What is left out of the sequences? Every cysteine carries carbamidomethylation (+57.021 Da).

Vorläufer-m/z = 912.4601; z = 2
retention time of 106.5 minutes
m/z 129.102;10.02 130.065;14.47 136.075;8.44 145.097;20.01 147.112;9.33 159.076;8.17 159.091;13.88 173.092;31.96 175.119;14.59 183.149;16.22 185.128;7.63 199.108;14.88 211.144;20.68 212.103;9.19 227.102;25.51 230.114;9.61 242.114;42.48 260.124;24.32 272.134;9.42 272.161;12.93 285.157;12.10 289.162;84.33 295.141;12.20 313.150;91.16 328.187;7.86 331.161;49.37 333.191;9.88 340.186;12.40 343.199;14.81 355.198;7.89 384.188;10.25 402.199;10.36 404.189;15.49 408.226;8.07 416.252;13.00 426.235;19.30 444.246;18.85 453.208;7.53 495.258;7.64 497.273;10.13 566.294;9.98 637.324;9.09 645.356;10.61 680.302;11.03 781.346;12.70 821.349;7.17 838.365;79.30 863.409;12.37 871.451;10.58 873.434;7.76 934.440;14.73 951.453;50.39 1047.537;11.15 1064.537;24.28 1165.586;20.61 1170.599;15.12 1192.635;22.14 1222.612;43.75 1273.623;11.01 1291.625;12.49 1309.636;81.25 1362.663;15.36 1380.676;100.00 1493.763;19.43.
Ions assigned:
y(13): 1380.676
b(4)-18: 313.150
y(2): 289.162
y(12): 1309.636
y(7): 838.365
y(8): 951.453
b(4): 331.161
y(11): 1222.612
b(3)-18: 242.114
b(2): 173.092
b(3): 260.124
y(9): 1064.537
y(10): 1165.586
a(2): 145.097
y(14): 1493.763
b(5)-18: 426.235
b(5): 444.246
y(3): 404.189
y(13)-18: 1362.663
internal ASAI: 343.199
y(1): 175.119
a(5): 416.252
internal SAI: 272.161
y(6): 781.346
y(12)-18: 1291.625
y(5): 680.302
b(6)-18: 497.273
internal ASA: 230.114
y(2)-17: 272.134
internal ASA-18: 212.103
internal AS: 159.076
internal AI: 185.128
y(7)-17: 821.349
Peptide call: TASAIASGTLLGTFEDNR
Estimated confidence: almost certain, 99%
Molecular formula: C77H126N22O29
Theoretical neutral mass: 1822.9061 Da
Error: -0.3 ppm
Matched intensity: 72%
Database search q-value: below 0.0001
Protein match: Cytosol aminopeptidase domain-containing protein (LOC100808230, I1N7G4)
Position in protein: 210-227

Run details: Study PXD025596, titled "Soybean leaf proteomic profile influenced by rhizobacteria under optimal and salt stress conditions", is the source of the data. Organism(s): Glycine max. Sample details: material: leaf; setting: growth chamber, vermiculite; time: 28 days after planting. Peptides were produced with trypsin as the protease. Analysis was carried out on Q Exactive HF.